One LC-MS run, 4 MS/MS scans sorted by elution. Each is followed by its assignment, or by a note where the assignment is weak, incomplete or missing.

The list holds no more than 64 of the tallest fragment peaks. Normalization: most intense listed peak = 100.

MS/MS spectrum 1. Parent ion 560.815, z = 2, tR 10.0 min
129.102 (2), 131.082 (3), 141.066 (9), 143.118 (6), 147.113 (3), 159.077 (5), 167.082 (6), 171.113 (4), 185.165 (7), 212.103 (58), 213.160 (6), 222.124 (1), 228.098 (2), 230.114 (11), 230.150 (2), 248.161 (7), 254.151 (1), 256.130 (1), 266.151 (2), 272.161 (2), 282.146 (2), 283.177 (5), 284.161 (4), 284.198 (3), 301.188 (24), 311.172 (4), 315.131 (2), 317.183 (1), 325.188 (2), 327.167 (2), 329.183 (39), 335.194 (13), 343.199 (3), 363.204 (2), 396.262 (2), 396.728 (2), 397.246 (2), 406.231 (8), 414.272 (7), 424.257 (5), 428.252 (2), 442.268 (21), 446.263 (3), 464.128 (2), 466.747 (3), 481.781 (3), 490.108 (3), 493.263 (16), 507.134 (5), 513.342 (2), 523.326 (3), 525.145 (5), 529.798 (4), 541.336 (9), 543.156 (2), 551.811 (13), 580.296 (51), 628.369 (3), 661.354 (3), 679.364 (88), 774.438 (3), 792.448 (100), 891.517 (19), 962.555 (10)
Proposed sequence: unidentified

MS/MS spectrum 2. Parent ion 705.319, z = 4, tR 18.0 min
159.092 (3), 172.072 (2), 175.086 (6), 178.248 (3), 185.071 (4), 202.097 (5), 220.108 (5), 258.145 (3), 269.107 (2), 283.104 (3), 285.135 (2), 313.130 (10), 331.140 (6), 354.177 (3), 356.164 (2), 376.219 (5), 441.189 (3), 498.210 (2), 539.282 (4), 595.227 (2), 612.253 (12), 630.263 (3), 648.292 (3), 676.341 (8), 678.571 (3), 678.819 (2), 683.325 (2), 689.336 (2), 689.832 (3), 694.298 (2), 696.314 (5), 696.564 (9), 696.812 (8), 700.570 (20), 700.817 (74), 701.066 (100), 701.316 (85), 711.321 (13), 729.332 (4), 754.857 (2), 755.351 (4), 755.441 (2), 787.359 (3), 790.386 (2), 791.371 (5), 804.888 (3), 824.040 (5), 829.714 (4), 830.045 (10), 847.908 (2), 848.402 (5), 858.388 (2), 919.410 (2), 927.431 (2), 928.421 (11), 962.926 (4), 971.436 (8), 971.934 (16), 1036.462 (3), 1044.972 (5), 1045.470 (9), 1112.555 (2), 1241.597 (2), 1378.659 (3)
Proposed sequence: W[Oxidation]QEGNVFSC[Carbamidomethyl]SVMHEALHNHYTQK, probability 75%; else none of these, probability 25%
Matched peaks: 376.219 = y3, 539.282 = y4, 676.341 = y5, 790.386 = y6, 689.336 = y11^2, 754.857 = y12^2, 847.908 = y14^2, 971.436 = y16^2, 1044.972 = y17^2, 830.045 = y21^3, 331.140 = b2, 258.145 = y2-17, 919.410 = y15-17^2, 962.926 = y16-17^2, 1036.462 = y17-17^2, 313.130 = b2-18, 175.086 = a1, 700.817 = prec-18^4, 701.066 = prec-17^4, 172.072 = internal GN, 269.107 = internal MH, 159.092 = imm(W), 689.832 = y11^2 isotope, 701.316 = prec-17^4 isotope, 971.934 = y16^2 isotope, 1045.470 = y17^2 isotope

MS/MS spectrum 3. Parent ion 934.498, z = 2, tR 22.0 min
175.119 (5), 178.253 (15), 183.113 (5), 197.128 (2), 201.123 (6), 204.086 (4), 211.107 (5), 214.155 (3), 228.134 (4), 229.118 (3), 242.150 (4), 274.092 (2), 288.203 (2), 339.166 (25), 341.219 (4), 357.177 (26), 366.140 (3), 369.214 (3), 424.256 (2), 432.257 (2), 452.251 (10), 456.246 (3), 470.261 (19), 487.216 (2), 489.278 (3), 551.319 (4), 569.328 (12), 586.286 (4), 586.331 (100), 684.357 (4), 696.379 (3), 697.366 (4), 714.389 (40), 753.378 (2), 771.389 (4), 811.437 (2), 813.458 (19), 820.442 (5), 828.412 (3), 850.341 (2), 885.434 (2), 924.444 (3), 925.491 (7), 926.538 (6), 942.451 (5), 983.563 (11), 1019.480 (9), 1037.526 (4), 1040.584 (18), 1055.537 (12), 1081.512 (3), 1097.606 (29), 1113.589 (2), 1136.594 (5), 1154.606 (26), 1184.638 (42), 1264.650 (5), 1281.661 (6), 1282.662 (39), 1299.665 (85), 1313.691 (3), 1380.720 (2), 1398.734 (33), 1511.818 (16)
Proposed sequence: no reliable match

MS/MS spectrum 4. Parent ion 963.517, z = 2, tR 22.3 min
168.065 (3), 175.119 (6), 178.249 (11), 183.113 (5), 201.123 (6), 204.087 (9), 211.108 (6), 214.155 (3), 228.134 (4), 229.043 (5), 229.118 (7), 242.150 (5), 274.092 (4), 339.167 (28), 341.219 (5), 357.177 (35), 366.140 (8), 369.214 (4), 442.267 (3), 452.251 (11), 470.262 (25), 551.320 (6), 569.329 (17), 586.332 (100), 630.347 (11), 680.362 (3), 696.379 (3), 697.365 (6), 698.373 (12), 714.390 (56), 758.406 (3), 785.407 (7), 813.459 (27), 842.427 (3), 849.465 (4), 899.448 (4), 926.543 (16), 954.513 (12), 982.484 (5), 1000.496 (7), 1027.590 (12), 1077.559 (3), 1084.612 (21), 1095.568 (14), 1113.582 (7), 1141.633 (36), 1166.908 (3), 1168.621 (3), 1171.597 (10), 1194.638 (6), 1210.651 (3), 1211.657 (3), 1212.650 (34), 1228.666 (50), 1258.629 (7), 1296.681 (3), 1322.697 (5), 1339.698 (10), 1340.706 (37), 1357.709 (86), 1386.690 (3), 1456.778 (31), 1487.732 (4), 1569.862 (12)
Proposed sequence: not identified

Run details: The sample analysed here came from Homo sapiens. Sample conditions: material: blood plasma IgG; clinical group: healthy control. The proteins were cleaved with trypsin. MS/MS on Orbitrap Fusion Lumos, fragmentation by HCD.